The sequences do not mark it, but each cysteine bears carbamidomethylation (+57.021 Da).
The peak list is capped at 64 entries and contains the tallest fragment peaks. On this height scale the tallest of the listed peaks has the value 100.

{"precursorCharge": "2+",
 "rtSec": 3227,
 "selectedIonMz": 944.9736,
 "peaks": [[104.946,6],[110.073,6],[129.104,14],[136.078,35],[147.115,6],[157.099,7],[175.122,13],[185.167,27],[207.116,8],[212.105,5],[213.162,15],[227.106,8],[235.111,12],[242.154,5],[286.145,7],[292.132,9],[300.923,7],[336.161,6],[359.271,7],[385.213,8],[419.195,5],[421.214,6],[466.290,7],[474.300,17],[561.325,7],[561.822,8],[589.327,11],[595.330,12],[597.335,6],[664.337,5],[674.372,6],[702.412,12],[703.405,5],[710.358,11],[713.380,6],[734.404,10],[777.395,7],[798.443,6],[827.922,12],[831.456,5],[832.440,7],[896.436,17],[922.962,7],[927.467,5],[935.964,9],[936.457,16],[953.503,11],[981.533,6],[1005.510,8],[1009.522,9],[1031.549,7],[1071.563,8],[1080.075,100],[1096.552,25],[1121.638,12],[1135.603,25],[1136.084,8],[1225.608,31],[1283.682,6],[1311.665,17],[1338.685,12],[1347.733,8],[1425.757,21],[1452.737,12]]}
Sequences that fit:
- YATTNLESLWDEYKR 0.99
Formula: C85H125N21O28; Calculated monoisotopic mass: 1887.9003 Da; Cleavages seen: 12 of 14; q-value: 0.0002; From protein: Nicotinate phosphoribosyltransferase (RAK27_09005, A0AAW9K3K9); Observed mass: 1887.933 Da
Marked peaks: 136.08 (imm Y), 175.12 (y1), 207.12 (a2), 235.11 (b2), 336.16 (b3), 419.20 (b4-H2O), 421.21 (internal-EYK), 466.29 (y3), 595.33 (y4), 664.34 (b6), 710.36 (y5), 777.40 (y12²⁺), 827.92 (y13²⁺), 896.44 (y6), 935.96 (precursor-H2O²⁺), 936.46 (precursor-NH3²⁺), 1009.52 (y7), 1096.55 (y8), 1225.61 (y9), 1338.69 (y10), 1452.74 (y11)

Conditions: Sample conditions: material: bacterial cells; medium: meat simulation medium; time: exponential growth phase. The protease used was trypsin. Instrument: Q Exactive HF-X, HCD.